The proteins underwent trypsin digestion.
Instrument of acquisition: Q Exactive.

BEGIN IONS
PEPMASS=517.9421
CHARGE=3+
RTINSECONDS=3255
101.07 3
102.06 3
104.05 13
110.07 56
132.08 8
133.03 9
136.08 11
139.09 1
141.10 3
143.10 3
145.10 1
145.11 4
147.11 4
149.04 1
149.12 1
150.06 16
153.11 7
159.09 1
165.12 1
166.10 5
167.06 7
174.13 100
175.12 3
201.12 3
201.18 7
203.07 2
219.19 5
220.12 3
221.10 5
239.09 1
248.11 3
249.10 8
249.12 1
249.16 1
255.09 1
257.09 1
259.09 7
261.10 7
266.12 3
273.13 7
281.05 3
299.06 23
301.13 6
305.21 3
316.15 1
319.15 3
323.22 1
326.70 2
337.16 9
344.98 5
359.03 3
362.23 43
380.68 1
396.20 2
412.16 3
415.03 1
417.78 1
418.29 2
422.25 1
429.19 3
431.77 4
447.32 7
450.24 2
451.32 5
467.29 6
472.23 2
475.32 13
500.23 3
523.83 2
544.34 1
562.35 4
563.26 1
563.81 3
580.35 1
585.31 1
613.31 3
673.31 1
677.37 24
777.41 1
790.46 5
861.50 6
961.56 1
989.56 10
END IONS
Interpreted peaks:
Q immonium 101.07
M immonium 104.05
H immonium 110.07
Y immonium 136.08
y1 150.06
tag ion 305.21
int(ISD) 316.15
int(AQH) 337.16
b1 362.23
int(QHY) 429.19
a2 447.32
int(LAQH) 450.24
b2 475.32
int(AQHY) 500.23
b3-H2O 544.34
b3 562.35
y4 563.26
b8 2+ 563.81
b4 677.37
b5 790.46
b6 861.50
a7 961.56
b7 989.56
Putative peptide: [iTRAQ8plex]-GISDLAQHYLM (firm, 99%)
PTMs: an iTRAQ 8-plex tag on the N-terminus; Molecular formula: C62[13C]7H110N17[15N]O20S; Monoisotopic mass: 1550.8070 Da; Matched intensity: 43%; Cleavages seen: 9 of 10; Precursor neutral mass: 1550.804 Da; Specificity: one end was not made by the enzyme; Stretches of unproven order: Y9-L10